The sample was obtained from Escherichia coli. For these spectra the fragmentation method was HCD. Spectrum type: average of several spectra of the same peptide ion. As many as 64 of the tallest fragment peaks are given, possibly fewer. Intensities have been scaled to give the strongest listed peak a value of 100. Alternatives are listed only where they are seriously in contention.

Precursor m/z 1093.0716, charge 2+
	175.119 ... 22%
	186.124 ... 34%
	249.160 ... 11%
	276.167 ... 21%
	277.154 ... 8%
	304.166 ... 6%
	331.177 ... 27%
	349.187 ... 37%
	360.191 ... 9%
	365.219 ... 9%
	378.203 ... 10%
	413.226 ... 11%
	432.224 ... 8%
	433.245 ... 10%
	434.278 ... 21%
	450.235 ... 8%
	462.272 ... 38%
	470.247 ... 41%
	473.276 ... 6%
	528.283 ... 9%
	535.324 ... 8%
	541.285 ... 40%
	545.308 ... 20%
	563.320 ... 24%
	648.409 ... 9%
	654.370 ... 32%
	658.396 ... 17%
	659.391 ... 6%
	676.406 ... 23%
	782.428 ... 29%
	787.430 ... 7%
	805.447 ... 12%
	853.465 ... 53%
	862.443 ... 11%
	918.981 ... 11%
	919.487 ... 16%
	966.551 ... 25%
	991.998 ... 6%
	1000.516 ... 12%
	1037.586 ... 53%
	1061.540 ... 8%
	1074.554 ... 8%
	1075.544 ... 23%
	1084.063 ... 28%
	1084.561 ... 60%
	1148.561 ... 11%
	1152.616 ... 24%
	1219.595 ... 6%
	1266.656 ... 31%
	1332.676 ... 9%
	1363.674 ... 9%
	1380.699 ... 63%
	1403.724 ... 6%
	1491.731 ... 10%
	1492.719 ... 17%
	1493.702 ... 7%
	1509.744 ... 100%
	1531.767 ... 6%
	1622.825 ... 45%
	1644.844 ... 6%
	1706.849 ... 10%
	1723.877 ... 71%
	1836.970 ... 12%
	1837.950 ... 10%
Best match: GKYITIENNDALAQLAGHTR (confident, 99%)
Modifications: none
Formula: C94H153N29O31
Monoisotopic mass: 2184.1287 Da
Protein's organism: Escherichia coli
Ions assigned: 175.119 = y1, 186.124 = b2, 249.160 = internal YI-CO, 276.167 = y2, 277.154 = internal YI, 331.177 = b3-H2O, 349.187 = b3, 360.191 = internal YIT-H2O, 378.203 = internal YIT, 413.226 = y3, 434.278 = a4, 462.272 = b4, 470.247 = y4, 535.324 = a5, 541.285 = y5, 545.308 = b5-H2O, 563.320 = b5, 648.409 = a6, 654.370 = y6, 658.396 = b6-H2O, 659.391 = b6-H2O isotope, 676.406 = b6, 782.428 = y7, 787.430 = b7-H2O, 805.447 = b7, 853.465 = y8, 862.443 = y16++, 918.981 = y17++, 919.487 = b8, 966.551 = y9, 991.998 = y18-NH3++, 1000.516 = y18++, 1037.586 = y10, 1084.063 = parent-H2O++, 1084.561 = parent-NH3++, 1148.561 = b10, 1152.616 = y11, 1219.595 = b11, 1266.656 = y12, 1332.676 = b12, 1363.674 = y13-NH3, 1380.699 = y13, 1403.724 = b13, 1491.731 = y14-H2O, 1492.719 = y14-NH3, 1493.702 = y14-NH3 isotope, 1509.744 = y14, 1531.767 = b14, 1622.825 = y15, 1706.849 = y16-NH3, 1723.877 = y16, 1836.970 = y17, 1837.950 = y17 isotope